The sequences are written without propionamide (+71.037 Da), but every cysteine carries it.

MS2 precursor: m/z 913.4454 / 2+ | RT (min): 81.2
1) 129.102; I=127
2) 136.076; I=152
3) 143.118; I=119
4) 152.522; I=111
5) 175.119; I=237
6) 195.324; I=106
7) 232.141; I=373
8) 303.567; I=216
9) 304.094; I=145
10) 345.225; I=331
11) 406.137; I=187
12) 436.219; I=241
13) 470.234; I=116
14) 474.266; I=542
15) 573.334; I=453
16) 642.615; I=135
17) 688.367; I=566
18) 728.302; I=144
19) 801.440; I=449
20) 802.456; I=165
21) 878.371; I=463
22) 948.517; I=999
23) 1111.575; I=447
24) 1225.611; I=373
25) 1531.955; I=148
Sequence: (-17.03)-QVVSGM(+15.99)NYFLDVELGR (99%)
Elemental formula: C81H124N20O26S
Calculated mass: 1824.8716 Da
Mass error: +2.5 ppm
Intensity explained: 79%
Bond coverage: 10 of 15
Protein match: Cystatin-C (CST3, P01035)
Protein's organism: Bos taurus
Order not shown by the fragments: Q1-M6
Explained peaks: 136.076 is imm. Y, 175.119 is y1, 232.141 is y2, 345.225 is y3, 406.137 is SGM(+15.99)N internal, 436.219 is b5-H2O, 474.266 is y4, 573.334 is y5, 688.367 is y6, 801.440 is y7, 878.371 is b8, 948.517 is y8, 1111.575 is y9, 1225.611 is y10

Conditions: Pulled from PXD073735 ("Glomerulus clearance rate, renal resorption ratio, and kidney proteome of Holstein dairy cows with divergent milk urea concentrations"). The sample was prepared from Bos taurus. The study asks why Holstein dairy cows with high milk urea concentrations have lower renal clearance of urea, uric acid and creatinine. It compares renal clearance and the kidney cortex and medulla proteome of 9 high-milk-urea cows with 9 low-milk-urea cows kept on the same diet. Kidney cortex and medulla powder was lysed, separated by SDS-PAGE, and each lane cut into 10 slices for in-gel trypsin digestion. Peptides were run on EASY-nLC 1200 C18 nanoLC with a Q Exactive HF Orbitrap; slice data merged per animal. Experimental condition: strain: German Holstein; material: kidney cortex and medulla; medium: total mixed ration, 15% crude protein. Proteolysis was carried out with trypsin. The instrument used was Q Exactive HF.